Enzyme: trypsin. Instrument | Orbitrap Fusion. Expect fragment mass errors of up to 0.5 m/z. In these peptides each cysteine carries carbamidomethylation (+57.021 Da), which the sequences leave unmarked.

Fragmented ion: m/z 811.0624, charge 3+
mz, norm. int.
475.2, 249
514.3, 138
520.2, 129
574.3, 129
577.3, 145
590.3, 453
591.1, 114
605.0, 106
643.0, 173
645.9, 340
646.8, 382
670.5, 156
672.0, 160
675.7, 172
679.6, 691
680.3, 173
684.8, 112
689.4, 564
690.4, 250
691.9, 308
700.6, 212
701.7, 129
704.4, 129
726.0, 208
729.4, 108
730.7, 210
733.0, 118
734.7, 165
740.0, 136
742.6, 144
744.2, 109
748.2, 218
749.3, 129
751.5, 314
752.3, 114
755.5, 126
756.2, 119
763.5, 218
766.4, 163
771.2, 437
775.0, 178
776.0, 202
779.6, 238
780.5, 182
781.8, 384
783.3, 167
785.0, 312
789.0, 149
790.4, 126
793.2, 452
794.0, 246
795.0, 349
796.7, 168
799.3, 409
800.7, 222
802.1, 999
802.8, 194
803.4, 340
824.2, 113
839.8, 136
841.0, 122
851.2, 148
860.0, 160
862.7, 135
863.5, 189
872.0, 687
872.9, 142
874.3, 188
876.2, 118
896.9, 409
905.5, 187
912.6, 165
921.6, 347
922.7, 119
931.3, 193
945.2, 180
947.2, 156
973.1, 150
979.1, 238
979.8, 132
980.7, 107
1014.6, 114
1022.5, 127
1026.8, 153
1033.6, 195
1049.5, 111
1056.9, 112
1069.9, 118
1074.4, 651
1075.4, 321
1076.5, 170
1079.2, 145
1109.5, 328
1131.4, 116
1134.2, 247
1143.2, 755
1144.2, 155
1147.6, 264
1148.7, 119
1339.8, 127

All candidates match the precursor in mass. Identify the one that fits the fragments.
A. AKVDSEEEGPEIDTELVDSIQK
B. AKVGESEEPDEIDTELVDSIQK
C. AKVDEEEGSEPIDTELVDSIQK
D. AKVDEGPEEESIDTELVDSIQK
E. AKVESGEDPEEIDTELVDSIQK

C; AKVDEEEGSEPIDTELVDSIQK. b and y ion matches: 17 for A, 16 for B, 20 for C, 17 for D and 16 for E.

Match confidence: 99%
Interpreted peaks: 475.2 y4 | 590.3 y5 | 591.1 y5 iso1 | 643.0 b12^2 | 679.6 y12^2 | 689.4 y6 | 690.4 y6 iso1 | 783.3 b7-18 | 872.0 b16^2 | 921.6 b17^2 | 979.1 b18^2 | 1022.5 b19^2 | 1074.4 b10 | 1075.4 b10 iso1 | 1079.2 b20^2 | 1143.2 b21^2 | 1147.6 y10 | 1148.7 y10 iso1